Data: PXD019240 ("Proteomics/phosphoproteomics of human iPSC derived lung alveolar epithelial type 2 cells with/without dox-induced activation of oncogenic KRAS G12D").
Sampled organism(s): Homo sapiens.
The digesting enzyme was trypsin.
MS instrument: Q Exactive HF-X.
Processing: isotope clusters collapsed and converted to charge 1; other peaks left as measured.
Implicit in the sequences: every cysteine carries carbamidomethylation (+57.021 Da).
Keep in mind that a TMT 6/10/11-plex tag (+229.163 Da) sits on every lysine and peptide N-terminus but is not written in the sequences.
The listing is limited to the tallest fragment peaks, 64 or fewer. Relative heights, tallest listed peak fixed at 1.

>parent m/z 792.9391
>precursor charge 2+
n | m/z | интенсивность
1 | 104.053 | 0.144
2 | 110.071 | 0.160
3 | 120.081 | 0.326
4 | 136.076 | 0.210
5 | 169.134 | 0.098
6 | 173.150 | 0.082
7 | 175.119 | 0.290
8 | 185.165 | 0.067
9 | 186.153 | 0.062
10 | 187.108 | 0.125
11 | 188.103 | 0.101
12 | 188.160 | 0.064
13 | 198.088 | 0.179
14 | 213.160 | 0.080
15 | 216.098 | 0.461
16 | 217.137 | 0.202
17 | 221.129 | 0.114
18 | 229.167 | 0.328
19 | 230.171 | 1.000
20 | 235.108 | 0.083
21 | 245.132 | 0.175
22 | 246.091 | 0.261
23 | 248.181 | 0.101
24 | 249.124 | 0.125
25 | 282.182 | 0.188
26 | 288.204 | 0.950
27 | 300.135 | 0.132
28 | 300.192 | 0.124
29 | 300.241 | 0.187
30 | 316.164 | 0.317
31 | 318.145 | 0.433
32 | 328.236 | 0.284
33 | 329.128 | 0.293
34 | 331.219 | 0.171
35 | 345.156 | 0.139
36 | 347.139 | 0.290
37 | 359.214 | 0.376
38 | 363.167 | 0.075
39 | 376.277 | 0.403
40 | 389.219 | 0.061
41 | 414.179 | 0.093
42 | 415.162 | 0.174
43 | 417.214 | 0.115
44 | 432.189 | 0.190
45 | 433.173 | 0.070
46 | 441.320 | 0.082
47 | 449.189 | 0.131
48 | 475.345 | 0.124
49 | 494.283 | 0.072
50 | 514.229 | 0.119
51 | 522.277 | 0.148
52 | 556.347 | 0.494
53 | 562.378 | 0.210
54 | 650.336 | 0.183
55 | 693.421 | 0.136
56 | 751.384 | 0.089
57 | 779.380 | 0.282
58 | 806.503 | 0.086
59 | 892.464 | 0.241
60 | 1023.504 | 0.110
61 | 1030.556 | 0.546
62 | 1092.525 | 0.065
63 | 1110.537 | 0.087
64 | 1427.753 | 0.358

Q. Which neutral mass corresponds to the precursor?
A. Evaluating 2 × (m/z − 1.00728) gives 1583.864 Da.

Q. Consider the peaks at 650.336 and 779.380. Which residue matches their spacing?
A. The spacing comes out at 129.044. That corresponds to glutamate (E), residue mass 129.043.

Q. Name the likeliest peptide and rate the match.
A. EYQELMSVK, probability 99%

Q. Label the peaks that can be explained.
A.
104.053	imm. M
136.076	imm. Y
230.171	whole tag
331.219	a1
359.214	b1
376.277	y1
475.345	y2
494.283	a2
522.277	b2
562.378	y3
650.336	b3
693.421	y4
751.384	a4
779.380	b4
806.503	y5
892.464	b5
1023.504	b6
1092.525	b7-H2O
1110.537	b7

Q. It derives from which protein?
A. Keratin, type II cytoskeletal 7 (KRT7, P08729), residues 374 to 382 (other genes whose proteins hold it: 1).

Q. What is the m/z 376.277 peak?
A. At m/z 376.277 the ion is y1, which denotes the last residue (K), charge 1+.

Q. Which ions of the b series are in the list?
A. b1, b2, b3, b4, b5, b6 and b7.